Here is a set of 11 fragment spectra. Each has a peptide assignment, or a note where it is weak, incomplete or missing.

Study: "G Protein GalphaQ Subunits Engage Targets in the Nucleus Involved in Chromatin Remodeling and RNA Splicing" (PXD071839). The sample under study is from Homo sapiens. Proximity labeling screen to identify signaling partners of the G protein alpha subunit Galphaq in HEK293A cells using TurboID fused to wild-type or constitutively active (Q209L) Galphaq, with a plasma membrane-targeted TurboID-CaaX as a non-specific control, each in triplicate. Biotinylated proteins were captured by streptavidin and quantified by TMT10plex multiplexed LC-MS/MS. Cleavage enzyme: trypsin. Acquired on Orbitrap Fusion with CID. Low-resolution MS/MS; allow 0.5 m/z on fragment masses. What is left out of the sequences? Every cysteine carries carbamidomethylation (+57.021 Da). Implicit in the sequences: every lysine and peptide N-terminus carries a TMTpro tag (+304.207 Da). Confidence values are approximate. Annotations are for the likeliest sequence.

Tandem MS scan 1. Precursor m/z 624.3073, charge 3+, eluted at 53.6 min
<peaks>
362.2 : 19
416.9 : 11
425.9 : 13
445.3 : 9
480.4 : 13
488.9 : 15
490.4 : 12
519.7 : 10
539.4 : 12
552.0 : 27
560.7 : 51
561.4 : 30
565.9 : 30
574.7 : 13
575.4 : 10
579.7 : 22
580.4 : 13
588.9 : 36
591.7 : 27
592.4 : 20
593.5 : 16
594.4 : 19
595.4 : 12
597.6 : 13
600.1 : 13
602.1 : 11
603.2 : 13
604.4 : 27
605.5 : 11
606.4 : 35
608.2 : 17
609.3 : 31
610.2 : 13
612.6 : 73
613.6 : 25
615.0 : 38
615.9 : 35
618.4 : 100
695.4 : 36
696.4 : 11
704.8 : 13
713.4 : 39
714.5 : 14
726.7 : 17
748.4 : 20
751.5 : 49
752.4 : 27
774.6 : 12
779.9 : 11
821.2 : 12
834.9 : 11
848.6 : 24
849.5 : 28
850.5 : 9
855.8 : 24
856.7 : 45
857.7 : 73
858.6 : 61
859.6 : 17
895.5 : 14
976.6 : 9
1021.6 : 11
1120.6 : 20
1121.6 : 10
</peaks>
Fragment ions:
ion	m/z
y(5)+	539.4
y(7)+	713.4
y(8)++	425.9
y(10)+	976.6
y(10)++	488.9
y(12)+	1120.6
y(12)++	560.7
b(1)+	362.2
b(4)+	751.5
b(6)+	895.5
b(8)+	1021.6
b(9)++	579.7
b(12)++	695.4
b(3)-H2O+	604.4
a(3)+	594.4
parent-H2O+++	618.4
b(3)-H2O+ isotope	605.5
y(7)+ isotope	714.5
b(4)+ isotope	752.4
y(12)+ isotope	1121.6
Rank 1: GPYESGS[Dehydrated]GHSSGLGHR (prob. 0.70); else GPYESGSGHSS[Dehydrated]GLGHR (prob. 0.05); else other (prob. 0.25)

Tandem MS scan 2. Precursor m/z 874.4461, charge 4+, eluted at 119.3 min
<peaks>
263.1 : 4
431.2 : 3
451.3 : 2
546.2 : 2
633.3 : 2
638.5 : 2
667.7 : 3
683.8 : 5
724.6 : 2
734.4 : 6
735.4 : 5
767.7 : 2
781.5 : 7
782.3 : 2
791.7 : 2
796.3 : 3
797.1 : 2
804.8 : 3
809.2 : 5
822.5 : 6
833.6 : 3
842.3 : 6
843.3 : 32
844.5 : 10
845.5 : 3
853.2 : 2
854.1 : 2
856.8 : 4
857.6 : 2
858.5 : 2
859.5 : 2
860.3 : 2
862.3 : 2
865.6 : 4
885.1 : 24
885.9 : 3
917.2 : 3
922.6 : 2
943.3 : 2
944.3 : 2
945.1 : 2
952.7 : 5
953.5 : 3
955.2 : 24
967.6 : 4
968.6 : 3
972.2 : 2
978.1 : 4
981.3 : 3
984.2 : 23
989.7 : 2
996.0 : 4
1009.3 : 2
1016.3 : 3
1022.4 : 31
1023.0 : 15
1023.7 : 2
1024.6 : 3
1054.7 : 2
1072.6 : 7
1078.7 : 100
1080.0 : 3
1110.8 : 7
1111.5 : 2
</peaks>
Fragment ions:
ion	m/z
y(2)+	263.1
y(4)+	431.2
y(5)+	546.2
y(6)+	633.3
y(8)+	843.3
y(17)++	967.6
b(16)++	952.7
b(21)+++	885.1
b(23)+++	955.2
b(24)+++	984.2
b(25)+++	1022.4
b(27)+++	1078.7
y(8)+ isotope	844.5
Rank 1: VVGDREN[Deamidated]GSDNLPSSAGSGDKPLSDPAPF (prob. 0.85); else VVGDRENGSDN[Deamidated]LPSSAGSGDKPLSDPAPF (prob. 0.05)
Backbone bonds with an ion: 7 of 28
Source protein: Tumor protein D54 (TPD52L2, O43399)
Residues: 178-206

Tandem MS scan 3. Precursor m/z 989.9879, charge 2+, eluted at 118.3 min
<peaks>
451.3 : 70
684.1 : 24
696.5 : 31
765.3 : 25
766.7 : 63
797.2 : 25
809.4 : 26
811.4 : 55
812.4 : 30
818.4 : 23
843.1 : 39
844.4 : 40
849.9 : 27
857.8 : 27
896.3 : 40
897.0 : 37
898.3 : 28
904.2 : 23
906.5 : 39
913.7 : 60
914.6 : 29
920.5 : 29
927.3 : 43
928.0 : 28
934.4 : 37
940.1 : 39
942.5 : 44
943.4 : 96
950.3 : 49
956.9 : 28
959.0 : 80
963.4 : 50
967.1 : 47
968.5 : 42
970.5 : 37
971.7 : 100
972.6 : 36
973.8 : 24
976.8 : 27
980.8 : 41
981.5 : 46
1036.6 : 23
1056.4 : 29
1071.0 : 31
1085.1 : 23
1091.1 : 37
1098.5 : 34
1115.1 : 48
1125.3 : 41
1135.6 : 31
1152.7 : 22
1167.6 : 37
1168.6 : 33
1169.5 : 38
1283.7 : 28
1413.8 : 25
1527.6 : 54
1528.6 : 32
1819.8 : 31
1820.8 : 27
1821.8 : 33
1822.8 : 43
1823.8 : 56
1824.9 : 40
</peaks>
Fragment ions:
ion	m/z
y(1)+	451.3
y(4)+	809.4
y(6)+	1036.6
y(7)+	1167.6
b(3)+	696.5
b(4)+	811.4
b(5)+	942.5
b(6)+	1056.4
b(7)+	1169.5
b(8)+	1283.7
b(10)+	1527.6
parent-H2O++	980.8
b(4)+ isotope	812.4
y(7)+ isotope	1168.6
b(10)+ isotope	1528.6
Rank 1: MMEDMNLNEDK isolated at M+1 (prob. 0.99)
Backbone bonds with an ion: 7 of 10
Source protein: Protein diaphanous homolog 3 (DIAPH3, Q9NSV4)
Residues: 129-139

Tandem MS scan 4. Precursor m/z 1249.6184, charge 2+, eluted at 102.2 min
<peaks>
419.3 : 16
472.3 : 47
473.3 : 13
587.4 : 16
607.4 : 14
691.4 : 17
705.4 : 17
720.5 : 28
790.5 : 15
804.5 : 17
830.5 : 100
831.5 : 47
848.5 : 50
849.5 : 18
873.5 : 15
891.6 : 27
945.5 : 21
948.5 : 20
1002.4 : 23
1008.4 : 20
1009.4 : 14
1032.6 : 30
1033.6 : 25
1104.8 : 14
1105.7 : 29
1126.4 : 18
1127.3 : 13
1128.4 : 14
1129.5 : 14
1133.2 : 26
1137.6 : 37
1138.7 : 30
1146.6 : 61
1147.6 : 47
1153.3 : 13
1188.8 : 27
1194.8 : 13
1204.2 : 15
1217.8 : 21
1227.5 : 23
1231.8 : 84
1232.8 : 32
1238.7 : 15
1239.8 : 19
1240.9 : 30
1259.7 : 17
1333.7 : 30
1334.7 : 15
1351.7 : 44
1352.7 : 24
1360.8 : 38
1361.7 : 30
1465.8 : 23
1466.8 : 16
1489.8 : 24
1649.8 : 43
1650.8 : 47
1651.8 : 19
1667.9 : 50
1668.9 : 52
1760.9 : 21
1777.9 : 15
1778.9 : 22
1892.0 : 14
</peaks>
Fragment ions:
ion	m/z
y(4)+	472.3
y(5)+	587.4
y(7)+	830.5
y(8)+	945.5
y(9)+	1032.6
y(10)+	1146.6
y(11)+	1259.7
y(12)+	1360.8
y(13)+	1489.8
y(14)+	1649.8
y(15)+	1777.9
b(1)+	419.3
b(3)+	607.4
b(4)+	720.5
b(5)+	848.5
b(6)+	1008.4
b(7)+	1137.6
b(8)+	1238.7
b(9)+	1351.7
b(10)+	1465.8
b(12)+	1667.9
y(10)-NH3+	1129.5
y(15)-NH3+	1760.9
b(9)-H2O+	1333.7
y(4)+ isotope	473.3
y(7)+ isotope	831.5
b(5)+ isotope	849.5
b(6)+ isotope	1009.4
b(7)+ isotope	1138.7
y(10)+ isotope	1147.6
b(9)+ isotope	1352.7
y(12)+ isotope	1361.7
b(10)+ isotope	1466.8
y(14)+ isotope	1650.8
b(12)+ isotope	1668.9
Rank 1: NSTLQCETINSDNEDLLAR isolated at M+1 (prob. 0.99)
Backbone bonds with an ion: 13 of 18
Source protein: GRIP and coiled-coil domain-containing protein 2 (GCC2, Q8IWJ2)
Residues: 1056-1074

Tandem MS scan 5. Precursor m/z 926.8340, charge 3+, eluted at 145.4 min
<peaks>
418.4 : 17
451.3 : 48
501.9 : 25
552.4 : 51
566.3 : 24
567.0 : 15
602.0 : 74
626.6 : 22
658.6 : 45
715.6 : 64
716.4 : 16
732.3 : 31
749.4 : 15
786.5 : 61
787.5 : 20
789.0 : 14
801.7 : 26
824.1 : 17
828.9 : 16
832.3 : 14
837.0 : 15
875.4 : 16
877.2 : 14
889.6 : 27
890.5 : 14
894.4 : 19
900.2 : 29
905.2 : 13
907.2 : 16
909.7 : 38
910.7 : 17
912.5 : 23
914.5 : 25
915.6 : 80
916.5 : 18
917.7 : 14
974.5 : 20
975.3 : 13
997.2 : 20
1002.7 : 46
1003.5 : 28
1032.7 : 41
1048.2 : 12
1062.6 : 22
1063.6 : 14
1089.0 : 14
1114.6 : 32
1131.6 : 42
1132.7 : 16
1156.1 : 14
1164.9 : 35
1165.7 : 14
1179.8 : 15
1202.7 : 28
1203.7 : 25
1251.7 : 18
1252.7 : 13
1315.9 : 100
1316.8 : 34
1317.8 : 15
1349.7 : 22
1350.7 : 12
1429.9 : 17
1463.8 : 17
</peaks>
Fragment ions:
ion	m/z
y(1)+	451.3
y(2)+	552.4
y(4)+	786.5
y(5)+	915.6
y(6)+	1062.6
y(9)+	1349.7
y(10)+	1463.8
y(10)++	732.3
y(11)++	789.0
b(1)+	418.4
b(5)+	889.6
b(6)+	1002.7
b(7)+	1131.6
b(8)+	1202.7
b(8)++	602.0
b(9)+	1315.9
b(9)++	658.6
b(10)+	1429.9
b(12)++	801.7
b(15)++	997.2
b(16)++	1032.7
b(18)++	1164.9
b(10)++ or y(3)+	715.6
y(4)+ isotope	787.5
b(5)+ isotope	890.5
y(5)+ isotope	916.5
b(6)+ isotope	1003.5
y(6)+ isotope	1063.6
b(7)+ isotope	1132.7
b(8)+ isotope	1203.7
b(9)+ isotope	1316.8
y(9)+ isotope	1350.7
Rank 1: ITEQLIEAINN[Deamidated]GDFEAYTK (prob. 0.90)
Backbone bonds with an ion: 14 of 18
Source protein: Calcium/calmodulin-dependent protein kinase type II subunit gamma (CAMK2G, Q13555)
Residues: 433-451

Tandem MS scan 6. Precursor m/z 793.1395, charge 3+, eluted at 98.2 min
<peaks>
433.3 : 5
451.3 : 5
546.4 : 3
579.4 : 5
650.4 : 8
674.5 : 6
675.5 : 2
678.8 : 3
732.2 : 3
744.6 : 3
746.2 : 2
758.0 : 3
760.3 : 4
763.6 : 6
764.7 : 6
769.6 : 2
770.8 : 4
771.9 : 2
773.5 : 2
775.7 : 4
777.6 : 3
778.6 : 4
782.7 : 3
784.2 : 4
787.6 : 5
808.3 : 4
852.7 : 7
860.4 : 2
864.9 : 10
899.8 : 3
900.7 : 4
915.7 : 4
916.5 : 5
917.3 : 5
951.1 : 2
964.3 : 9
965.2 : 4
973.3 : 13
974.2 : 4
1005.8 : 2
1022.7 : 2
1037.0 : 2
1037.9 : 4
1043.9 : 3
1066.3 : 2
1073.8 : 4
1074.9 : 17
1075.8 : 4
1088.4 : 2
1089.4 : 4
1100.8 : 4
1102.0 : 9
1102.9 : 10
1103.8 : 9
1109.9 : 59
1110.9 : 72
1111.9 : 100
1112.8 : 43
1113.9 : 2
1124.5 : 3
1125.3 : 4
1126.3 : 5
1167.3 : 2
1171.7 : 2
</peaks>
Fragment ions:
ion	m/z
y(1)+	451.3
y(2)+	579.4
y(3)+	650.4
y(4)+	763.6
y(6)+	1022.7
y(11)++	852.7
y(12)++	916.5
y(13)++	973.3
b(1)+	433.3
b(2)+	546.4
b(3)+	674.5
b(4)+	787.6
b(5)+	915.7
b(7)+	1171.7
b(11)++	864.9
b(13)++	964.3
b(4)-H2O+	769.6
b(3)+ isotope	675.5
Rank 1: QLQLQQQR[Dimethyl]MQLAQK (prob. 0.90)
Backbone bonds with an ion: 11 of 13
Source protein: Histone-lysine N-methyltransferase 2D (KMT2D, O14686)
Residues: 3720-3733

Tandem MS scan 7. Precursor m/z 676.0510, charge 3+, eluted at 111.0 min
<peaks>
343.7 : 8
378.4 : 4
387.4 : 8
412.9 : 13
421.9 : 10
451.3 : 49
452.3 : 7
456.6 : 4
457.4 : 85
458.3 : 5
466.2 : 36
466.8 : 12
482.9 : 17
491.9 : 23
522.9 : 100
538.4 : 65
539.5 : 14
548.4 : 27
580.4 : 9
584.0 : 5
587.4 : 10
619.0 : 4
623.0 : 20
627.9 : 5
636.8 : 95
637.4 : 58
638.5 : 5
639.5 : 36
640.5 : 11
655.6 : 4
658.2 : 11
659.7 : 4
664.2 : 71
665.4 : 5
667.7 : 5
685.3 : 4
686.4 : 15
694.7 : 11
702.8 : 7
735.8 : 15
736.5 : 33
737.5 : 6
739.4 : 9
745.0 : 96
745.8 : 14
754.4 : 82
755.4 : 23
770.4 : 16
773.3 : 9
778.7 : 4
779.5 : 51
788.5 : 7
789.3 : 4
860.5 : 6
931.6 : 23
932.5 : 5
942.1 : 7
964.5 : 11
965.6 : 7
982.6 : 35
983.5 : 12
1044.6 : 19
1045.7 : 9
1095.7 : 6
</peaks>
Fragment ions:
ion	m/z
y(1)+	451.3
y(2)+	538.4
y(3)+	639.5
y(4)+	754.4
y(6)+	982.6
y(6)++	491.9
y(7)+	1095.7
y(7)++	548.4
y(8)++	584.0
b(3)+	587.4
b(4)+	686.4
b(5)+	773.3
b(6)+	860.5
b(7)+	931.6
b(7)++	466.2
b(8)+	1044.6
b(8)++	522.9
b(9)++	580.4
b(10)++	636.8
b(11)++	694.7
b(12)++	745.0
b(13)++	788.5
y(6)-H2O+	964.5
b(7)-H2O++	457.4
b(13)-H2O++	779.5
y(1)+ isotope	452.3
y(2)+ isotope	539.5
y(3)+ isotope	640.5
b(7)+ isotope	932.5
y(6)+ isotope	983.5
b(8)+ isotope	1045.7
Rank 1: GPQVSSALN[Deamidated]LDTSK (prob. 0.98)
Backbone bonds with an ion: 11 of 13
Source protein: Neuroblast differentiation-associated protein AHNAK (AHNAK, Q09666)
Residues: 5599-5612

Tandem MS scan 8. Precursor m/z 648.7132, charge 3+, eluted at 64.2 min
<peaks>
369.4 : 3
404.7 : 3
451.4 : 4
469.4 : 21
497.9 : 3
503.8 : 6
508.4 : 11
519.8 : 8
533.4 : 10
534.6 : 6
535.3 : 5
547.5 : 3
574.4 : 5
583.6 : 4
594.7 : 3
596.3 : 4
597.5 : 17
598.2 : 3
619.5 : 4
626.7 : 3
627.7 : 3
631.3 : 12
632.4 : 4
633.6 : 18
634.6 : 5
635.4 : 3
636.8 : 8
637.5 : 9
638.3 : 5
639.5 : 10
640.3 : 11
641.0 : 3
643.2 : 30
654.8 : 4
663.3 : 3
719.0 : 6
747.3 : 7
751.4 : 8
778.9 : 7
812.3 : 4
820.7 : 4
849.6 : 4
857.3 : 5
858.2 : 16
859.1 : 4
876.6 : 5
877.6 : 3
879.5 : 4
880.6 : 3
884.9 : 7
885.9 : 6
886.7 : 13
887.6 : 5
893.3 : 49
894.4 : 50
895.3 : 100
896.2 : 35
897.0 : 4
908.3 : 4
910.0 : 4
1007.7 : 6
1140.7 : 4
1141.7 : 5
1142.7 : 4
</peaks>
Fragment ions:
ion	m/z
y(1)+	451.4
y(2)+	508.4
y(4)+	751.4
y(5)+	879.5
y(7)+	1007.7
b(3)++	469.4
b(5)++	533.4
b(6)++	597.5
b(8)++	719.0
parent-H2O+++	643.2
y(5)+ isotope	880.6
Rank 1: KAEGAQN[Deamidated]QGK (prob. 0.85); else KAEGAQNQ[Deamidated]GK (prob. 0.15)
Backbone bonds with an ion: 5 of 9
Source protein: Ribosome-binding protein 1 (RRBP1, Q9P2E9)

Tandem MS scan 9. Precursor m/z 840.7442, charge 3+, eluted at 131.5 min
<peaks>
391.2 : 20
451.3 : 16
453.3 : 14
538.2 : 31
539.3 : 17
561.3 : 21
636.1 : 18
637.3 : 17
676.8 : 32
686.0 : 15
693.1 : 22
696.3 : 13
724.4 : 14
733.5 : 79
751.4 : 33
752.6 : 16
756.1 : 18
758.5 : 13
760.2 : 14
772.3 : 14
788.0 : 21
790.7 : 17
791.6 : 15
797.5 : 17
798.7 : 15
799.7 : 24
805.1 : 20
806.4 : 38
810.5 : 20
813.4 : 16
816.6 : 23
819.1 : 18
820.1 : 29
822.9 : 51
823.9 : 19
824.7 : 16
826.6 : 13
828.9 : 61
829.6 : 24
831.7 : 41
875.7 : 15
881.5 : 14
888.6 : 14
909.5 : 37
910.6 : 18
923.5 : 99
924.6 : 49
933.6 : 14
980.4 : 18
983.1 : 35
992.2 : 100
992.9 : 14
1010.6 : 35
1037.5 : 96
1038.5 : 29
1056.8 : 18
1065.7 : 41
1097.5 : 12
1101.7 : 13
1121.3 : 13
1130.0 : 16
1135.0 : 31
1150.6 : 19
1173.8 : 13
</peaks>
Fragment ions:
ion	m/z
y(3)+	391.2
y(4)+	538.2
y(6)+	751.4
y(8)+	909.5
y(9)+	980.4
y(10)+	1037.5
y(11)+	1150.6
y(15)++	756.1
y(16)++	799.7
b(5)+	810.5
b(6)+	923.5
b(7)+	1010.6
b(11)++	686.0
b(14)++	806.4
b(18)++	992.2
b(19)++	1065.7
b(20)++	1130.0
b(21)++	1173.8
b(11)-H2O++	676.8
b(12)-H2O++	733.5
b(14)-H2O++	797.5
b(17)-H2O++	933.6
b(18)-H2O++	983.1
y(6)+ isotope	752.6
y(8)+ isotope	910.6
b(6)+ isotope	924.6
y(10)+ isotope	1038.5
Rank 1: MEGSTISSN[Deamidated]GTLGAASNVFESR (prob. 0.90)
Backbone bonds with an ion: 12 of 21
Source protein: Microtubule-actin cross-linking factor 1, isoforms 6/7 (MACF1, O94854)
Residues: 65-86

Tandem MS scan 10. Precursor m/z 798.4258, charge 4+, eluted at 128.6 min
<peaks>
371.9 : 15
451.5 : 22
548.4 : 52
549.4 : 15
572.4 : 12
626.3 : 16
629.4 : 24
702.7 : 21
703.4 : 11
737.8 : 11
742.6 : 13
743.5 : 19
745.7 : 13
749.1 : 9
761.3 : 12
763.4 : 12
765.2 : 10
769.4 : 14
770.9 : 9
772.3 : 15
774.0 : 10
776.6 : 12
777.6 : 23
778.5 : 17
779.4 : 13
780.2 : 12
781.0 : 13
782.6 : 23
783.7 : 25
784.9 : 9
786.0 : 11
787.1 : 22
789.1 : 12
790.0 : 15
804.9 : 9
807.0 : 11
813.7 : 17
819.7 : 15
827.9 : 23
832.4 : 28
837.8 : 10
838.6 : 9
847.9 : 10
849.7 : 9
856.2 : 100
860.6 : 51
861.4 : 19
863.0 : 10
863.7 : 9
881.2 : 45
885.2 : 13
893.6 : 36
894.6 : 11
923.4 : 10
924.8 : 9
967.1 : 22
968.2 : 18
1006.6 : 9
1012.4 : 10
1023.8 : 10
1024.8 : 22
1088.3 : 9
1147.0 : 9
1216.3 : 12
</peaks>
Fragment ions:
ion	m/z
y(12)++	813.7
y(13)++	893.6
y(14)++	967.1
y(16)++	1088.3
b(3)+	626.3
b(7)++	572.4
b(8)++	629.4
Rank 1: LAHEFLQNFCAGNQQNQALLHK isolated at M+1 (prob. 0.55); else LAHEFLQN[Deamidated]FCAGNQQNQALLHK (prob. 0.10); else other (prob. 0.35)

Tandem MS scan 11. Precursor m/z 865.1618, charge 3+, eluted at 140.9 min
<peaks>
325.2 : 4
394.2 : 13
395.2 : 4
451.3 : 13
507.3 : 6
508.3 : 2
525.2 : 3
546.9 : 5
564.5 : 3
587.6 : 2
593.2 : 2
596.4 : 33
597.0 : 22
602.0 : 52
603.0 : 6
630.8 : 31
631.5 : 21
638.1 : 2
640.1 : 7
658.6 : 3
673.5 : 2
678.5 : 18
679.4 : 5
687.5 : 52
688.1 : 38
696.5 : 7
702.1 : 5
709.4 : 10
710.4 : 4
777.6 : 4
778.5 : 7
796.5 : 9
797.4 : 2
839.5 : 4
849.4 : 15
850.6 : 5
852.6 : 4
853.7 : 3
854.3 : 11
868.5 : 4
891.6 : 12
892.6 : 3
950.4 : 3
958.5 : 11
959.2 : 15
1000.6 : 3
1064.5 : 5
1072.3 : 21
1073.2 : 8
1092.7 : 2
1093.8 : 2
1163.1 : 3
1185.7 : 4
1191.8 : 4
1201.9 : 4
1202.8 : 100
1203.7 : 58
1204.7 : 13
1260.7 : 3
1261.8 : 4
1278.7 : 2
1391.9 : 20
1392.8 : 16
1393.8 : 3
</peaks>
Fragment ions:
ion	m/z
y(1)+	451.3
y(2)+	564.5
y(3)+	678.5
y(4)+	777.6
y(5)+	891.6
y(8)+	1202.8
y(8)++	602.0
y(9)++	658.6
y(10)++	702.1
b(4)+	709.4
b(5)+	796.5
b(8)+	1092.7
b(9)+	1191.8
b(10)+	1278.7
b(10)++	640.1
b(11)+	1391.9
b(11)++	696.5
b(16)++	958.5
b(18)++	1072.3
y(8)-NH3+	1185.7
b(5)-H2O+	778.5
b(6)-H2O+	849.4
b(10)-H2O+	1260.7
b(10)-H2O++	630.8
b(11)-H2O++	687.5
a(6)+	839.5
b(3)+ or b(9)++	596.4
y(3)+ isotope	679.4
b(4)+ isotope	710.4
b(5)+ isotope	797.4
b(6)-H2O+ isotope	850.6
y(5)+ isotope	892.6
y(8)+ isotope	1203.7
b(11)+ isotope	1392.8
Rank 1: SFGISAPQVSIPDVNVNLK (prob. 0.99)
Backbone bonds with an ion: 11 of 18
Source protein: Neuroblast differentiation-associated protein AHNAK (AHNAK, Q09666)
Residues: 5186-5204